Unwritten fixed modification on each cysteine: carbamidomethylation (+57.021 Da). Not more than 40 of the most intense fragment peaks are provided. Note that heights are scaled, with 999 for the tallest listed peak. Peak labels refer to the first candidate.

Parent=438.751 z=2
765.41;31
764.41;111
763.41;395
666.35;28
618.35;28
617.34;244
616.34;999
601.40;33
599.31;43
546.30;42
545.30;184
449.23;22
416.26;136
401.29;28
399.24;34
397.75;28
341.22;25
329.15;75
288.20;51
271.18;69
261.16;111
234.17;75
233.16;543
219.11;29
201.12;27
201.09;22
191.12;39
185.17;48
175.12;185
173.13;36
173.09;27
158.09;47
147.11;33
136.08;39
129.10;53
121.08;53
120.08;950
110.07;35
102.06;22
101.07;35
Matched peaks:
y1 +R: 175.12
y2 +I: 288.20
y3 +K: 416.26
y4 +E: 545.30
y5 +A: 616.34
b2 +M[Oxidation]L: 261.16
y1-NH3: 158.09
y2-NH3: 271.18
y3-NH3: 399.24
y5-NH3: 599.31
a1: 120.08
a2: 233.16
y4 M+1: 546.30
y5 M+1: 617.34
Leading candidate: M[Oxidation]LAEKIR [high]
Molecular formula: C37H69N11O11S; Theoretical neutral mass: 875.4899 Da; Bonds covered: 5 of 6; Measured neutral mass: 875.487 Da; Order not fixed by the main ion series: M1-L2

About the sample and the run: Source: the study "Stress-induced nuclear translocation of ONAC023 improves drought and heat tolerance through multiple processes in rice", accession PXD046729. The sample under study is from Oryza sativa. Run on LTQ Orbitrap Velos. Fragment m/z values are accurate only to about 0.5.